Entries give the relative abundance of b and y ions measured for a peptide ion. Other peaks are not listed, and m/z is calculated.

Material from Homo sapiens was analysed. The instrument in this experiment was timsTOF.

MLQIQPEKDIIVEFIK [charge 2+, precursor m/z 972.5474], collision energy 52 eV
373.190|725(b3) 407.265|459(y3) 486.274|999(b4) 536.308|435(y4) 614.333|395(b5)
635.376|637(y5) 711.386|161(b6) 861.544|97(y7) 1083.550|234(b9) 1196.634|201(b10)
1330.762|282(y11) 1537.829|604(b13)

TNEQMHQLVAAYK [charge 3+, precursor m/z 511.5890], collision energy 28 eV
310.176|562(y2) 345.140|607(b3) 381.213|200(y3) 452.250|999(y4) 465.264|577(y8++)
491.724|407(b8++) 530.784|770(y9++) 551.319|533(y5) 594.813|666(y10++) 659.335|548(y11++)
664.403|444(y6) 716.356|370(y12++) 792.461|67(y7) 869.357|385(b7) 929.520|459(y8)
1060.561|252(y9) 1188.619|81(y10)

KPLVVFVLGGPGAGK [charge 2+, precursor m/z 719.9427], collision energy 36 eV
332.193|908(y4) 339.239|474(b3) 429.246|555(y5) 438.307|91(b4) 486.267|888(y6)
537.376|444(b5) 543.289|91(y7) 656.373|757(y8) 684.444|616(b6) 755.441|676(y9)
783.513|999(b7) 896.597|767(b8) 902.509|293(y10) 953.618|313(b9) 1001.578|262(y11)
1010.640|585(b10) 1100.646|868(y12) 1213.730|494(y13) 1310.783|626(y14)